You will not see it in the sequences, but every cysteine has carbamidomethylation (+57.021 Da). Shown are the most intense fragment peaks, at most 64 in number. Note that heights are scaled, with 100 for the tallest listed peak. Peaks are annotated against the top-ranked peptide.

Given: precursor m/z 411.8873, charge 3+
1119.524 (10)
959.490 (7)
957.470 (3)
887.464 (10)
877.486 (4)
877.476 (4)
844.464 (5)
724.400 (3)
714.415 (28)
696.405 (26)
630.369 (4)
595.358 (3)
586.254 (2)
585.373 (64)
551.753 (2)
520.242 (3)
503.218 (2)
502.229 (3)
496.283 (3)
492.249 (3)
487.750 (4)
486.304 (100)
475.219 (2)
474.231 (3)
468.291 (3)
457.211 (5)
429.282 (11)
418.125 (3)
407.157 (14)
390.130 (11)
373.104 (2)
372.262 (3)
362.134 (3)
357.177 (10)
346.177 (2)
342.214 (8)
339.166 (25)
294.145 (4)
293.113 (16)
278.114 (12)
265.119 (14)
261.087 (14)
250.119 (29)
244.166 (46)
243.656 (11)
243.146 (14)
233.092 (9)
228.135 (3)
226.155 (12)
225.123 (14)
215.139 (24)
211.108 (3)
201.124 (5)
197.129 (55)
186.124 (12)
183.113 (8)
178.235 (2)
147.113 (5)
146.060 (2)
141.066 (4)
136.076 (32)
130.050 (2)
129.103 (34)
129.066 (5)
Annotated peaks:
y1 +K 147.113
y2 +P 244.166
y3 +K 372.262
y4 +G 429.282
y5 +G 486.304
y5^2+ 243.656
y6 +V 585.373
y7 +E 714.415
y8 +Y 877.476
b3 +ELN 357.177
b4 +Y 520.242
y1-H2O 129.103
y2-H2O 226.155
y7-H2O 696.405
y9-NH3^2+ 487.750
b2-H2O 225.123
b3-H2O 339.166
b4-H2O 502.229
b4-NH3 503.218
a2 215.139
a4 492.249
GK internal 186.124
LN internal 228.135
GGK internal 243.146
NY-CO internal 250.119
YE-CO internal 265.119
NY internal 278.114
YE internal 293.113
VGGK internal 342.214
NYE internal 407.157
imm. Y 136.076
Suggested sequence: ELNYEVGGKPK
Confidence: almost certain, 99%
Calculated monoisotopic mass: 1232.6401 Da
Protein match: Bis(5'-nucleosyl)-tetraphosphatase [asymmetrical] (LOC113505248, A0A7E5WSA8)
Observed mass: 1232.640 Da

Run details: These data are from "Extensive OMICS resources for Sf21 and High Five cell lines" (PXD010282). The study covers Spodoptera frugiperda and Trichoplusia ni. Enzymatic digestion was performed using trypsin. Note that fragments of known charge are reported as if singly charged.